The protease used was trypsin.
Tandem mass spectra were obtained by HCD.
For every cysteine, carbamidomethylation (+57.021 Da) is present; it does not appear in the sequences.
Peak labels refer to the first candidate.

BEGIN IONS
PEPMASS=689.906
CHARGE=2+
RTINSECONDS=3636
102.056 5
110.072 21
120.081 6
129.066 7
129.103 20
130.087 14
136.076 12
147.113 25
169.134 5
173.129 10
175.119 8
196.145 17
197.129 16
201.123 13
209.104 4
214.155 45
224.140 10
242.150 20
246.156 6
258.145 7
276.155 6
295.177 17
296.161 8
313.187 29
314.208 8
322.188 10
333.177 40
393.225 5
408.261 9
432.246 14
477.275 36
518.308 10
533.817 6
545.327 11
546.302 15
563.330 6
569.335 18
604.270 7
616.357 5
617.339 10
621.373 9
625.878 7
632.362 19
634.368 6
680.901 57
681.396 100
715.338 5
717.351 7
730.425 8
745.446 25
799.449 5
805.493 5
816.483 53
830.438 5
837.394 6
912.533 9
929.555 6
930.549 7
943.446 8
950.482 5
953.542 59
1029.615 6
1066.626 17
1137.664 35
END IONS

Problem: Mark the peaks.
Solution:
y1 +K	147.113
y2 +E	276.155
y3 +G	333.177
y4 +V	432.246
y5 +L	545.327
y6 +S	632.362
y7 +L	745.446
y8 +A	816.483
y9 +H	953.542
y9++	477.275
y10 +L	1066.626
y10++	533.817
y11 +A	1137.664
y11++	569.335
y12++ +I	625.878
b2 +QI	242.150
b3 +A	313.187
b5 +LH	563.330
b6 +A	634.368
y1-H2O	129.103
y1-NH3	130.087
y2-H2O	258.145
y8-NH3	799.449
b2-H2O	224.140
b3-H2O	295.177
b3-NH3	296.161
b4-H2O	408.261
b5-NH3	546.302
b6-H2O	616.357
b6-NH3	617.339
b7-NH3	730.425
b9-H2O	929.555
b9-NH3	930.549
b10-NH3	1029.615
a2	214.155
precursor-H2O++	680.901
precursor-NH3++	681.396
int. LS-CO	173.129
int. LS	201.123
int. HA	209.104
int. LSL	314.208
int. ALH	322.188
int. ALHA	393.225
imm(E)	102.056
imm(H)	110.072

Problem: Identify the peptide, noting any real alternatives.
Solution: QIALHALSLVGEK 0.99